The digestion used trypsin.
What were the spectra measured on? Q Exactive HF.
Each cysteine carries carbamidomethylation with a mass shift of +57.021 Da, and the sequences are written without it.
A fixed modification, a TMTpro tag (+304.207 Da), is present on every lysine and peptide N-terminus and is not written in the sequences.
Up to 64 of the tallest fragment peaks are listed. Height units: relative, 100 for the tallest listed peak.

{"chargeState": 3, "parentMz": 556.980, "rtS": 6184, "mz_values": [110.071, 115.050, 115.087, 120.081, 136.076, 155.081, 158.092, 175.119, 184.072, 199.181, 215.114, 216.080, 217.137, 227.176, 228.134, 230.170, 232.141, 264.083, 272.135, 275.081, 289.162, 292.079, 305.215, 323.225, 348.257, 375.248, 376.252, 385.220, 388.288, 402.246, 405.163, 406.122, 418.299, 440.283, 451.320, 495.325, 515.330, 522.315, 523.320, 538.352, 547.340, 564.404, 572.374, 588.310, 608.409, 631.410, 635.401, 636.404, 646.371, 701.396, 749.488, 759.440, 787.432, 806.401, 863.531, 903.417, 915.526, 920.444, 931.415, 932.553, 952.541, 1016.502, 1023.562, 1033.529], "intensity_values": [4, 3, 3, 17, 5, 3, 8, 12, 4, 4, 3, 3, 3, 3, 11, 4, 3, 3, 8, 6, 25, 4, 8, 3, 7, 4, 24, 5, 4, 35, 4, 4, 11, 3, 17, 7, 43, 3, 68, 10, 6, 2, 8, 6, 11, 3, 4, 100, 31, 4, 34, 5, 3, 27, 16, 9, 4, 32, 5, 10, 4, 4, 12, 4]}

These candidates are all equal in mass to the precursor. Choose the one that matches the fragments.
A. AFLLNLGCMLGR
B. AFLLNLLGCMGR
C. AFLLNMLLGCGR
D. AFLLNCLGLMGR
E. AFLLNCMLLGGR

Select E (AFLLNCMLLGGR).

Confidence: 0.99
Identified fragments: 115.050 int(GG) | 120.081 immonium F | 158.092 y1-NH3 | 175.119 y1 | 199.181 int(LL-CO) | 215.114 y2-NH3 | 227.176 int(LL) | 228.134 int(LN) | 232.141 y2 | 264.083 int(CM-CO) | 272.135 y3-NH3 | 275.081 int(NC) | 289.162 y3 | 292.079 int(CM) | 305.215 tag ion | 348.257 a1 | 376.252 b1 | 385.220 y4-NH3 | 402.246 y4 | 405.163 int(CML) | 406.122 int(NCM) | 495.325 a2 | 515.330 y5 | 523.320 b2 | 608.409 a3 | 636.404 b3 | 646.371 y6 | 749.488 b4 | 806.401 y7 | 863.531 b5 | 903.417 y8-NH3 | 920.444 y8 | 1016.502 y9-NH3 | 1023.562 b6 | 1033.529 y9